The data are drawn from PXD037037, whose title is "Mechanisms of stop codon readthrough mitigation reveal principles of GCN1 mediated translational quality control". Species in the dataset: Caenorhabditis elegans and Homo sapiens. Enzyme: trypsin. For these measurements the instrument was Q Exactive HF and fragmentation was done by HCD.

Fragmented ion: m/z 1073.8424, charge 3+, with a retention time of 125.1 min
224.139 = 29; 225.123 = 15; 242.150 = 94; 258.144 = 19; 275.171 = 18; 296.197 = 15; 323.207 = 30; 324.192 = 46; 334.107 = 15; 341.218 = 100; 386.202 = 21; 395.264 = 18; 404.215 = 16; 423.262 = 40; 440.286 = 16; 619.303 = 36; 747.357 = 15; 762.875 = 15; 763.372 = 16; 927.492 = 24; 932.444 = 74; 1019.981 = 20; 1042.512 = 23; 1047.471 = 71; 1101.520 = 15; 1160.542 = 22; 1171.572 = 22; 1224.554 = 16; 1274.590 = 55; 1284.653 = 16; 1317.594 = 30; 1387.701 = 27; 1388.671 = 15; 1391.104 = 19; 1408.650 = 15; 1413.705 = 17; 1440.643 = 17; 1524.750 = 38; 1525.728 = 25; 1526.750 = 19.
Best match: QLVVMGEM(+15.99)NYGENTIHININ(+0.98)GQQSQEQK, probability 0.65 or QLVVM(+15.99)GEMNYGENTIHININ(+0.98)GQQSQEQK, probability 0.35
From protein: Vitellogenin-6 (vit-6, P18948)
Location: 1173-1200
Species: Caenorhabditis elegans
Precursor neutral mass: 3218.505 Da
Identified fragments for the leading candidate: 275.171 = y2 +QK, 404.215 = y3 +E, 619.303 = y5 +SQ, 747.357 = y6 +Q, 932.444 = y8 +GQ, 1047.471 = y9 +N(+0.98), 1160.542 = y10 +I, 1274.590 = y11 +N, 1387.701 = y12 +I, 1524.750 = y13 +H, 762.875 = y13++, 1019.981 = y18++, 1101.520 = y19++ +Y, 242.150 = b2 +QL, 341.218 = b3 +V, 440.286 = b4 +V, 1408.650 = b25++, 258.144 = y2-NH3, 386.202 = y3-H2O, 224.139 = b2-H2O, 225.123 = b2-NH3, 323.207 = b3-H2O, 324.192 = b3-NH3, 423.262 = b4-NH3, 334.107 = internal GEM(+15.99), 763.372 = y13++ iso1